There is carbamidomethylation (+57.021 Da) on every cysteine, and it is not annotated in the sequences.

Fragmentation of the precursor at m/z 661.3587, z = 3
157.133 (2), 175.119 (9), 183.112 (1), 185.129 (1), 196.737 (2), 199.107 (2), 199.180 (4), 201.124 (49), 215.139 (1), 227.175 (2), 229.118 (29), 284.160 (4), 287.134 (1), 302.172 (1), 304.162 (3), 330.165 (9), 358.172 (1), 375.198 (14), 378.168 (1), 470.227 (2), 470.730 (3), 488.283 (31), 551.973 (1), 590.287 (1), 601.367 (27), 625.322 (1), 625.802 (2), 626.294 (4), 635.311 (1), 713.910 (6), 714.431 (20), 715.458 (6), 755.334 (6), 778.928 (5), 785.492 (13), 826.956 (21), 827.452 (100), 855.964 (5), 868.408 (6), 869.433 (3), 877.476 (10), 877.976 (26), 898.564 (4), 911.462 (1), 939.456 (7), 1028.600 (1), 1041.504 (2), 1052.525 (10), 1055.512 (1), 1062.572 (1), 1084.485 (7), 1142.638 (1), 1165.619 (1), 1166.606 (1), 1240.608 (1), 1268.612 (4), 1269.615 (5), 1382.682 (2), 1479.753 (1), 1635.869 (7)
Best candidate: DLTPEQRDELALLIAER (high, 99%)
Elemental formula: C85H144N24O30
Monoisotopic mass: 1981.0480 Da
Precursor error: +3.2 ppm
Intensity explained: 56%
Bond coverage: 12 of 16
Species: Sordaria macrospora
Neutral mass: 1981.054 Da
Fragment matches:
* 201.12 = a2
* 488.28 = y4
* 229.12 = b2
* 601.37 = y5
* 826.96 = y14^2
* 375.20 = y3
* 785.49 = y7
* 877.48 = y15^2
* 175.12 = y1
* 330.17 = b3
* 1084.49 = b9
* 1635.87 = y14-17
* 755.33 = int PEQRDE
* 713.91 = y12^2
* 1269.62 = b11 M+1
* 626.29 = b11-17^2
* 199.18 = int LL-28
* 1268.61 = b11
* 898.56 = y8
* 304.16 = y2
* 625.80 = b11-18^2
* 157.13 = int LA-28
* 227.18 = int LL
* 199.11 = int TP
* 358.17 = y3-17
* 1142.64 = y10
* 185.13 = int LA
* 215.14 = int LT
* 287.13 = y2-17
* 590.29 = b10-18^2
* 302.17 = a3

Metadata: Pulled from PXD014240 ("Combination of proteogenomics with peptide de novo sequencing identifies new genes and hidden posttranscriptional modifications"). Derived from Sordaria macrospora. Conditions of this sample: strain: R19027 (wild type); genotype: wild type; genome: PRJNA391581; material: mycelium; time: 7 days; medium: BMM liquid medium; method: trypsin digestion, pH 8. The enzyme used for digestion was trypsin.